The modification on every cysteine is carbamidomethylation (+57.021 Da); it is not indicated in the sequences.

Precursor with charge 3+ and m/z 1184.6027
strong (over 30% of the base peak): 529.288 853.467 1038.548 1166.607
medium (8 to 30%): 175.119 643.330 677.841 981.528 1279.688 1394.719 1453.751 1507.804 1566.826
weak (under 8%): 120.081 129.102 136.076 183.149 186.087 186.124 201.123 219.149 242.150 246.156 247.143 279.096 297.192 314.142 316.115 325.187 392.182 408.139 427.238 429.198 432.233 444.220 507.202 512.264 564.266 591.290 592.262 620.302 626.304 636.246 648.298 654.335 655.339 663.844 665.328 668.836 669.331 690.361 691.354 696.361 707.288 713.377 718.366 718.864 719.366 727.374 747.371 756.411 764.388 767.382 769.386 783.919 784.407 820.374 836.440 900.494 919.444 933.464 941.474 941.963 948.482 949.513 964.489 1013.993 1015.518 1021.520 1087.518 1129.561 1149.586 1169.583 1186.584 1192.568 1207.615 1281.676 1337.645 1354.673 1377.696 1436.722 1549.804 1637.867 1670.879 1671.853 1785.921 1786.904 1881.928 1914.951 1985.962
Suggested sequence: VFNGSGKPIDNGPAVLAEDFLDIQGQPINPWSR
Est. probability: 90%
Modifications: none
Chemical formula: C160H243N43O49
Precursor mass error: +0.5 ppm
Share of listed intensity explained: 25%
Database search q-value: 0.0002
Neutral mass: 3550.786 Da
Order not fixed by the main ion series: V1-F2, N3-K7, P8-I9, P13-A14, F20-S32
Fragment ions:
m/z 175.119: y1
m/z 1670.879: y14
m/z 1785.921: y15
m/z 1914.951: y16
m/z 1985.962: y17
m/z 247.143: b2
m/z 690.361: b7
m/z 900.494: b9
m/z 1015.518: b10
m/z 1129.561: b11
m/z 1186.584: b12
m/z 1354.673: b14
m/z 677.841: b14^2
m/z 1453.751: b15
m/z 727.374: b15^2
m/z 1566.826: b16
m/z 783.919: b16^2
m/z 1637.867: b17
m/z 1881.928: b19
m/z 941.474: b19^2
m/z 769.386: b8-H2O
m/z 1337.645: b14-NH3
m/z 668.836: b14-H2O^2
m/z 669.331: b14-NH3^2
m/z 1436.722: b15-NH3
m/z 718.366: b15-H2O^2
m/z 718.864: b15-NH3^2
m/z 1549.804: b16-NH3
m/z 219.149: a2
m/z 316.115: int AED
m/z 325.187: int PIN
m/z 429.198: int LAED
m/z 120.081: imm. F
m/z 719.366: b15-NH3^2 13C

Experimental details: Digestion enzyme: trypsin. Run on Q Exactive HF.